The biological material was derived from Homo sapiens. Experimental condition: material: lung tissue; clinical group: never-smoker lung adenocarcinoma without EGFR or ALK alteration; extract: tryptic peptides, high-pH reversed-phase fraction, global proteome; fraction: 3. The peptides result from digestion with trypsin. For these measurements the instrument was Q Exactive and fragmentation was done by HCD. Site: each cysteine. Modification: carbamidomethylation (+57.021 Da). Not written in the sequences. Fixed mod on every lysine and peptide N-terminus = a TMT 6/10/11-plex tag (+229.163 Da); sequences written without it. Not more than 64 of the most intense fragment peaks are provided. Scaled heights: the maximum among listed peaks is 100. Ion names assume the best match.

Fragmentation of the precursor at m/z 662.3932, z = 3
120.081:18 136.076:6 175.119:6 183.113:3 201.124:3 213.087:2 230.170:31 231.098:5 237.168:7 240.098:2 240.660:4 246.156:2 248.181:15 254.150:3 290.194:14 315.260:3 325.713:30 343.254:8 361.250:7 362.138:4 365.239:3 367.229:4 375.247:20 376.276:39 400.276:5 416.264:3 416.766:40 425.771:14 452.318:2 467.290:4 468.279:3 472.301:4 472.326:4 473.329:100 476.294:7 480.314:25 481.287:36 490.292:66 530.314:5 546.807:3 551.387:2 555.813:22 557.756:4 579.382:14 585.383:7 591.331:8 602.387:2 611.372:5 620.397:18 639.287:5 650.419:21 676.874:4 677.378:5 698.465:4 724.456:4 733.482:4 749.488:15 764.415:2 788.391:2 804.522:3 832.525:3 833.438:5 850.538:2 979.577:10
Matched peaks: y1+ = 376.276, y2+ = 473.329, y2++ = 237.168, y3+ = 620.397, y4+ = 733.482, y5+ = 804.522, b1+ = 343.254, b2+ = 480.314, b2++ = 240.660, b3+ = 579.382, b3++ = 290.194, b4+ = 650.419, b4++ = 325.713, b5+ = 749.488, b5++ = 375.247, b6+ = 850.538, b6++ = 425.771, b7+ = 979.577, b7++ = 490.292, b8++ = 555.813, b9++ = 591.331, y3-H2O+ = 602.387, b6-H2O+ = 832.525, b6-H2O++ = 416.766, b7-H2O++ = 481.287, b8-H2O++ = 546.807, a1+ = 315.260, a2+ = 452.318, a3+ = 551.387, internal-VT-H2O = 183.113, internal-VT = 201.124, internal-TE-H2O = 213.087, internal-TE = 231.098, internal-TEM = 362.138, imm(F) = 120.081, intact tag = 230.170
Suggested sequence: IHVAVTEMAALFPK
Confidence: very high, 99%
PTMs: only the fixed ones
Elemental formula: C87[13C]8H155N19[15N]2O22S
Error: -0.4 ppm
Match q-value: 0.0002
From protein: ARF GTPase-activating protein GIT2 (GIT2, Q14161)
Location: 676-689
Taxon: Homo sapiens
Observed mass: 1984.158 Da
Residues the ladder does not order: none